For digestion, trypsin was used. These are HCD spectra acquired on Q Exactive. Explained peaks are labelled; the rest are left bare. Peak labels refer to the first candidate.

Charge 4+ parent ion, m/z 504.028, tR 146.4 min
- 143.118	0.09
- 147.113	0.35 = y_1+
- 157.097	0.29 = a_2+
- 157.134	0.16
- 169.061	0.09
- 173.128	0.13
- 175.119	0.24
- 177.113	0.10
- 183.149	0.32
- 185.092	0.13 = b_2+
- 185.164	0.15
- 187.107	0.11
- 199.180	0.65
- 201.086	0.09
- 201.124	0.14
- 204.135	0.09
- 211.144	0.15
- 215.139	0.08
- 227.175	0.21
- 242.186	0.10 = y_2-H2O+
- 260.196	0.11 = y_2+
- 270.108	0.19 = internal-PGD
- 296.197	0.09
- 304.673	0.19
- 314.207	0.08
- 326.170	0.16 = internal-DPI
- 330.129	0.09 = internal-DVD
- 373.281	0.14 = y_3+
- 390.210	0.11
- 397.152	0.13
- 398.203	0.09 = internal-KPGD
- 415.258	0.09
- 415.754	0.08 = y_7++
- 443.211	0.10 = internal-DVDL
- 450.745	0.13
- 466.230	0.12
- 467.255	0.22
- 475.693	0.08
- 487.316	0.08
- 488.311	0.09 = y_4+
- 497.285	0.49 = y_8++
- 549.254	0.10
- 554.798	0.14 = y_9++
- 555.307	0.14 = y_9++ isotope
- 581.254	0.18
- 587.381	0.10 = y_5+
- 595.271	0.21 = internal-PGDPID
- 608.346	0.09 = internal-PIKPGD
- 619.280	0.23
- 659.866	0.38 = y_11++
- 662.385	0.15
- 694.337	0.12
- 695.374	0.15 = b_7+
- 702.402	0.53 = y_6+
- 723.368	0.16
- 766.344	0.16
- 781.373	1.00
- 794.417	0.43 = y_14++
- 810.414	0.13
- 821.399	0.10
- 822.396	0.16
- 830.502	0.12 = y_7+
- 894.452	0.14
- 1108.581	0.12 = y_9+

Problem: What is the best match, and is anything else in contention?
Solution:
1) SPIKPGDPIDYKDVDLLK, 99%

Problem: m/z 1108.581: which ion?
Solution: The signal at m/z 1108.581 is annotated y_9+: the last 9 residues (DYKDVDLLK), charge 1+.

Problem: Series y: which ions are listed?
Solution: y1, y2, y3, y4, y5, y6, y7, y8, y9, y11 and y14.

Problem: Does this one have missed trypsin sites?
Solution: It contains 1, located after K12.